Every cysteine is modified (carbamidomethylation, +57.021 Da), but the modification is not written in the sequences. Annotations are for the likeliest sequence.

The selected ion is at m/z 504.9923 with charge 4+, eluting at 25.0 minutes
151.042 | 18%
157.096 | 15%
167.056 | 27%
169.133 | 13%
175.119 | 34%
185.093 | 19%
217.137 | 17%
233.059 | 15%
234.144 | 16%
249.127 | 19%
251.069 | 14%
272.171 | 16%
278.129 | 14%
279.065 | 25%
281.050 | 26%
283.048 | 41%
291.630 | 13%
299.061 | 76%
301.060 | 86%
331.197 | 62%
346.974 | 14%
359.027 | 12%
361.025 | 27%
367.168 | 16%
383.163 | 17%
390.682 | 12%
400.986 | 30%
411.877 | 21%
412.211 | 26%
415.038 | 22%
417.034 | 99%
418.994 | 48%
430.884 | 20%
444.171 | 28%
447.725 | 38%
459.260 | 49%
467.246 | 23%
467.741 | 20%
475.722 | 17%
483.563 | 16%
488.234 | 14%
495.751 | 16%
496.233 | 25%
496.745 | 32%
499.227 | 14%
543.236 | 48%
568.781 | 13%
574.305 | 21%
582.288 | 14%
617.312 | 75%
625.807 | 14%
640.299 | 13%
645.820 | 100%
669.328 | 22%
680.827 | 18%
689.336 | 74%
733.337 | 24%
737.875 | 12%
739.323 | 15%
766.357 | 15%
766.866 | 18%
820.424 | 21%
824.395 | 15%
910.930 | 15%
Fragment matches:
* 234.144 = y2 +SK
* 331.197 = y3 +P
* 820.424 = y8
* 568.781 = y10²⁺ +CR
* 617.312 = y11²⁺ +P
* 411.877 = y11³⁺
* 645.820 = y12²⁺ +G
* 430.884 = y12³⁺
* 689.336 = y13²⁺ +S
* 737.875 = y14²⁺ +P
* 910.930 = y18²⁺
* 543.236 = b6
* 640.299 = b7 +P
* 157.096 = y3-H2O²⁺
* 680.827 = y13-NH3²⁺
* 766.357 = b16-H2O²⁺
* 169.133 = a2
* 444.171 = PSSDG internal
* 412.211 = y11³⁺ M+1
* 766.866 = b16-H2O²⁺ M+1
Candidates, best first:
1. VPSSDGPSGPCRPPASHPSK | 0.90
Formula: C84H133N27O29S | Theoretical neutral mass: 2015.9483 Da | Error: -4.1 ppm | Share of listed intensity explained: 35% | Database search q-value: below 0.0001

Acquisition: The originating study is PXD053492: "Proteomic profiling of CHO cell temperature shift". The sample comes from Cricetulus griseus. Sample details: strain: CHO-K1 (monoclonal antibody producing); material: cells; medium: SFM-II; treatment: temperature shift to 31 °C. Proteins were subjected to digestion with trypsin. The spectra come from Orbitrap Eclipse, and fragmentation was by HCD.